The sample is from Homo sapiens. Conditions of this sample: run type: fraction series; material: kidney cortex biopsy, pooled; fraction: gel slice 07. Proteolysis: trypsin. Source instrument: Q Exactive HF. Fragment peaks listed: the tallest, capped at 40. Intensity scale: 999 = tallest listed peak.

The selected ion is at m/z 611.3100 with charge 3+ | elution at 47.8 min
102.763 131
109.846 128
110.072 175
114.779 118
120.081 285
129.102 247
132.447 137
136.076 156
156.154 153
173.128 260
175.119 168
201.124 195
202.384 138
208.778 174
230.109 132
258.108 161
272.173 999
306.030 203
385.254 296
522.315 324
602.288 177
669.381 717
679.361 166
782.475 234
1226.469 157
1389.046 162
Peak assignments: 110.072 imm(H); 120.081 imm(F); 173.128 a2; 175.119 y1; 201.124 b2; 272.173 y2; 385.254 y3; 522.315 y4; 669.381 y5; 782.475 y6
Rank 1: LSSTSSEETQLFHIPR
Certainty: probable, 90%
Modified residues: none; Elemental formula: C79H126N22O28; Explained intensity: 59%; Bonds covered: 7 of 15; Protein match: Prominin-2 (PROM2, Q8N271); Organism: Homo sapiens